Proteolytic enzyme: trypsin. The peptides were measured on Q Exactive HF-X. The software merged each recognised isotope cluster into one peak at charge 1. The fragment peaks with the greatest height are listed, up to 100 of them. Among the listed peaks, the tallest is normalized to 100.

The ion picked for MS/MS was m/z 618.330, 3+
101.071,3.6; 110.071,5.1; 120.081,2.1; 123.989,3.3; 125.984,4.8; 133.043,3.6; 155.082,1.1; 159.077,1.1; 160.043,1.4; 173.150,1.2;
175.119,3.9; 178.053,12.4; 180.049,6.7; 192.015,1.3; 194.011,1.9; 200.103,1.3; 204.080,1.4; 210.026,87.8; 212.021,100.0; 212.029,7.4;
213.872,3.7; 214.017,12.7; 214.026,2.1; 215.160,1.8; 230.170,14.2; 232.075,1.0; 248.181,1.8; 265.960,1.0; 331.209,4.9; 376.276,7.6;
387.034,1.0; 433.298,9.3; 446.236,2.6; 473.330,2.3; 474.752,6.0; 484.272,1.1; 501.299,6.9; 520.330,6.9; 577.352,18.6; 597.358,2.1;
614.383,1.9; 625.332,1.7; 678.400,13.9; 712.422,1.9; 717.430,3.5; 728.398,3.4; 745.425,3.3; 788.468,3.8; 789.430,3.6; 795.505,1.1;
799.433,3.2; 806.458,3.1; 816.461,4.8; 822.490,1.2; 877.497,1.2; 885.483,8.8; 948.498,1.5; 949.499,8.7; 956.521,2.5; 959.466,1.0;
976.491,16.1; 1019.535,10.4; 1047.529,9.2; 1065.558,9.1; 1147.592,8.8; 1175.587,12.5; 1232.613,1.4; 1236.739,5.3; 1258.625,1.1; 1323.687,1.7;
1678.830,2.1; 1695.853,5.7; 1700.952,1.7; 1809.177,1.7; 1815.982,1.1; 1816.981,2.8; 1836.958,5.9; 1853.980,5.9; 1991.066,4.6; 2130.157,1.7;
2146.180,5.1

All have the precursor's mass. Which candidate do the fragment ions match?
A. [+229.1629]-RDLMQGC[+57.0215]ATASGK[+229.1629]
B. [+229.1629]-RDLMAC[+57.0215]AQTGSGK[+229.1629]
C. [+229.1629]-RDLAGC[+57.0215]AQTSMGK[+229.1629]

B: [+229.1629]-RDLMAC[+57.0215]AQTGSGK[+229.1629]. b and y ions with a match: 6 for A, 14 for B and 4 for C.

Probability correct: 0.99
Assigned peaks:
376.276  y1
433.298  y2
520.330  y3
577.352  y4
678.400  y5
806.458  y6
877.497  y7
501.299  b2
614.383  b3
745.425  b4
816.461  b5
976.491  b6
1047.529  b7
1175.587  b8
789.430  y6-NH3
484.272  b2-NH3
597.358  b3-NH3
728.398  b4-NH3
799.433  b5-NH3
959.466  b6-NH3
1258.625  b9-H2O
717.430  a4
788.468  a5
948.498  a6
1019.535  a7
1147.592  a8
101.071  immonium Q
133.043  immonium C(cam)
230.170  whole tag